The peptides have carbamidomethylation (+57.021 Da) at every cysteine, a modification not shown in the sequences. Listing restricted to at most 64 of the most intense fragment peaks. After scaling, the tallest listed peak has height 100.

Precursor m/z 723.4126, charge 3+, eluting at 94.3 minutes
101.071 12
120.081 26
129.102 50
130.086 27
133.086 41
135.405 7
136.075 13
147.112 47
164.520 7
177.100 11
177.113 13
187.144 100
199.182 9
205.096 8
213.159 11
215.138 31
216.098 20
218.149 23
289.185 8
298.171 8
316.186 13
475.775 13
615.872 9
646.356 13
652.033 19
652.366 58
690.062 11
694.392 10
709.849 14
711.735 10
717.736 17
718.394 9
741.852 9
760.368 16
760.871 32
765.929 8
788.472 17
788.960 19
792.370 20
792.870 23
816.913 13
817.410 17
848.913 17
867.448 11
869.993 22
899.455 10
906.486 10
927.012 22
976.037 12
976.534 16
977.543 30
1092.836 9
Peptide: TLTNYKAFSQFVRPLIAAK, probability 0.90
Molecular formula: C102H162N26O26
Error: +0.3 ppm
Intensity explained: 53%
Backbone bonds with an ion: 7 of 18
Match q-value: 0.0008
Neutral mass: 2167.216 Da
Marked peaks:
101.071 12 imm. Q
120.081 26 imm. F
129.102 50 y1-H2O+
130.086 27 y1-NH3+
133.086 41 unknown
135.405 7 unknown
136.075 13 imm. Y
147.112 47 y1+
164.520 7 unknown
177.100 11 unknown
177.113 13 unknown
187.144 100 a2+
199.182 9 unknown
205.096 8 unknown
213.159 11 unknown
215.138 31 b2+
216.098 20 int(TN)
218.149 23 y2+
289.185 8 y3+
298.171 8 b3-H2O+
316.186 13 b3+
475.775 13 unknown
615.872 9 unknown
646.356 13 unknown
652.033 19 y17+++
652.366 58 unknown
690.062 11 unknown
694.392 10 unknown
709.849 14 unknown
711.735 10 unknown
717.736 17 precursor-NH3+++
718.394 9 unknown
741.852 9 unknown
760.368 16 unknown
760.871 32 unknown
765.929 8 unknown
788.472 17 y14++
788.960 19 unknown
792.370 20 unknown
792.870 23 unknown
816.913 13 unknown
817.410 17 unknown
848.913 17 unknown
867.448 11 unknown
869.993 22 y15++
899.455 10 unknown
906.486 10 unknown
927.012 22 y16++
976.037 12 b17++
976.534 16 b17++ isotope
977.543 30 y17++
1092.836 9 unknown

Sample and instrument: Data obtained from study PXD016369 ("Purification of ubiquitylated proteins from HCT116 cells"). Derived from Homo sapiens. Recorded for this sample: strain: HCT116; material: cells; health: colon carcinoma; treatment: untreated; dose: 0 M; time: 0 min; extract: di-Gly peptide enrichment of TUBE-captured ubiquitylated proteins. Proteins were subjected to digestion with trypsin. The measurements were made on Q Exactive.